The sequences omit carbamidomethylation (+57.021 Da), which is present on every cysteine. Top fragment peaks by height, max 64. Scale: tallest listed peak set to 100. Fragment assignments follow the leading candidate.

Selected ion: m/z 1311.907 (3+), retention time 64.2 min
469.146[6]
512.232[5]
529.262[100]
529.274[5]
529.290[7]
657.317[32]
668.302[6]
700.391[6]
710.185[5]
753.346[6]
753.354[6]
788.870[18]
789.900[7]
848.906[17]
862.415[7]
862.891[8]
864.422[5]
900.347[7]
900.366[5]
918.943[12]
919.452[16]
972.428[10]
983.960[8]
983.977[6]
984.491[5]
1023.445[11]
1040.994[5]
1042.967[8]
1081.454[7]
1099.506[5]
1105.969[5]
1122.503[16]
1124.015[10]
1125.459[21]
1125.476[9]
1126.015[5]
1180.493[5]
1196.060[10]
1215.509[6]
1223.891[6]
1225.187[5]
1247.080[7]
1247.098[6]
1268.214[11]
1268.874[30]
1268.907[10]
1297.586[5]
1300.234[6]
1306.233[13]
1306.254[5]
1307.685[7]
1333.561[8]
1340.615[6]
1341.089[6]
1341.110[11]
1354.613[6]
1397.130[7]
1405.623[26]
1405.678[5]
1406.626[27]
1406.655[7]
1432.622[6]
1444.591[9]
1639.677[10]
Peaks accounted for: y5 at 529.262 | y6 at 657.317 | y9 at 1125.459 | p-NH3+++ at 1306.233 | b22++ iso1 at 1341.110 | b8 at 972.428 | y7 at 900.347 | PQY(ph) internal at 469.146 | b12++ at 753.346 | b22++ at 1340.615 | y5-NH3 at 512.232
Putative peptide: DPEERPTFEYLQSFLEDYFTATEPQY(ph)QPGENL
Estimated probability: 0.60
Neutral mass: 3932.699 Da

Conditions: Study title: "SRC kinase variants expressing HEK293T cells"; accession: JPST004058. The sample was prepared from Homo sapiens. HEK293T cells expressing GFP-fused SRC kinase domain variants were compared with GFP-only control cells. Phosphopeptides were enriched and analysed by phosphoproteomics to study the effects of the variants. Experimental condition: strain: HEK293T; material: cell lysate; extract: TiO2 phosphopeptide enrichment. Protein cleavage by trypsin.